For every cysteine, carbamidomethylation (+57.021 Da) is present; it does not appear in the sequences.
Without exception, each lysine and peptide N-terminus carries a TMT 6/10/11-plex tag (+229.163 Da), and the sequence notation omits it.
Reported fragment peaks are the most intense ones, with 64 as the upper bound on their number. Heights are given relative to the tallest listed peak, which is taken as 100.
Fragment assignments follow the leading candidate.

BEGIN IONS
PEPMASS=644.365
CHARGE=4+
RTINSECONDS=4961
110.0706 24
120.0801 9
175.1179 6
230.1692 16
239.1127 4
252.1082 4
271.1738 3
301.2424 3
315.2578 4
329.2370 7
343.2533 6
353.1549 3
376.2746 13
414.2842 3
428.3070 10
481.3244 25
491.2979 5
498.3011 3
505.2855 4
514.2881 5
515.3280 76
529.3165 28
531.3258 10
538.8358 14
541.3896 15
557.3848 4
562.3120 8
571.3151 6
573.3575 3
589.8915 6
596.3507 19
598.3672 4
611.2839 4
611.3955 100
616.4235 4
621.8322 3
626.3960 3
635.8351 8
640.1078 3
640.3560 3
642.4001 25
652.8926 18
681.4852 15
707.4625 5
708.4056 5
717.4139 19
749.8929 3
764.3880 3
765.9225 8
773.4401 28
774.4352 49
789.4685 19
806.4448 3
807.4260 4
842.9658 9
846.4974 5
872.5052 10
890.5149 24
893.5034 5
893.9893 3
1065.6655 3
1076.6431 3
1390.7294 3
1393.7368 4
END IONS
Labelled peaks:
376.2746	y1 +K
491.2979	y2 +D
481.3244	y4 2+ +LK
538.8358	y5 2+ +D
596.3507	y6 2+ +D
652.8926	y7 2+ +I
717.4139	y8 2+ +E
774.4352	y9 2+ +N
842.9658	y10 2+ +H
562.3120	y10 3+
343.2533	b1 +I
529.3165	b3 +AD
642.4001	b4 +L
789.4685	b5 +F
890.5149	b6 +T
514.2881	b7 2+ +H
571.3151	b8 2+ +N
635.8351	b9 2+ +E
749.8929	b11 2+ +ID
708.4056	y8-H2O 2+
765.9225	y9-NH3 2+
872.5052	b6-H2O
505.2855	b7-H2O 2+
315.2578	a1
640.1078	p-NH3 4+
239.1127	TH internal
252.1082	HN internal
353.1549	THN internal
110.0706	Imm-H
120.0801	Imm-F
230.1692	whole tag
640.3560	p-NH3 4+ isotope
Best hit: IADLFTHNEIDDLKDK, 99%
Monoisotopic mass: 2573.4310 Da
Share of listed intensity explained: 54%
Backbone bonds with an ion: 13 of 15
Source protein: SANT and BTB domain regulator of class switch recombination (Sanbr, Q68FF0)
Organism: Mus musculus
Measured neutral mass: 2573.431 Da
Order not fixed by the main ion series: A2-D3, L13-K14

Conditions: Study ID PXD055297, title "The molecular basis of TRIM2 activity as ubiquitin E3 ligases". Organisms in this study: Homo sapiens and Mus musculus. Sample conditions: method: TMT isobaric labelling, high pH reversed-phase fractionation, nanoLC-MS/MS DDA; fraction: fraction 3. For digestion, trypsin was used. Dissociation method: HCD.